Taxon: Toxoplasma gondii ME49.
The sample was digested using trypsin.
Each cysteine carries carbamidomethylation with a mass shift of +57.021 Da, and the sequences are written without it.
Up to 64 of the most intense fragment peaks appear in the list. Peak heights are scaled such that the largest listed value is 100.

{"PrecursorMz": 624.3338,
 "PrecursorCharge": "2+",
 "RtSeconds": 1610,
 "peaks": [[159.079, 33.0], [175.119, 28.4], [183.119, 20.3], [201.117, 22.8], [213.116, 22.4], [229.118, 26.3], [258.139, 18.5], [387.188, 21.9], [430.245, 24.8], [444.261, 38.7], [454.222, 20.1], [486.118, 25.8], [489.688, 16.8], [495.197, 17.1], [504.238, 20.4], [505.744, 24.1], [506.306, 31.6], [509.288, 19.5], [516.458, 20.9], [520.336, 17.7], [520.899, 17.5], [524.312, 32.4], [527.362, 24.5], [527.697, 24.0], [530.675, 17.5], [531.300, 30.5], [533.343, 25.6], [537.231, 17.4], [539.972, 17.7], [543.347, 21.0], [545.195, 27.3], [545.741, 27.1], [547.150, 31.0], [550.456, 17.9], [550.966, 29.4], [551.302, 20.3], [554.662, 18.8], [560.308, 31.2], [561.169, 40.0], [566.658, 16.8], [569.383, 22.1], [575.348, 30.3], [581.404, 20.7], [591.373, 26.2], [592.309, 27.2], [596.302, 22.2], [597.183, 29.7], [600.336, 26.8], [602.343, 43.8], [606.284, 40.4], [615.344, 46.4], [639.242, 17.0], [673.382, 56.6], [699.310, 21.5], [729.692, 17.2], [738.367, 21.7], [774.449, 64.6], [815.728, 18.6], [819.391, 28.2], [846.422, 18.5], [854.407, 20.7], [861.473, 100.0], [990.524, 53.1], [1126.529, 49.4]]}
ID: SAVESTAASGIVR
Assignment confidence: probable, 90%
Theoretical neutral mass: 1246.6517 Da
Precursor mass error: +1.1 ppm
Bond coverage: 5 of 12
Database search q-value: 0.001
Source protein: Phosphofructokinase domain-containing protein (TGME49_281400, S8F3K1)
Position in protein: 2461-2473
Taxon: Toxoplasma gondii
Measured neutral mass: 1246.653 Da
Order taken from the database: S1-A2, T6-V12
Peaks accounted for: b2 at 159.079, y1 at 175.119, b4 at 387.188, y8 at 774.449, y9 at 861.473, y10 at 990.524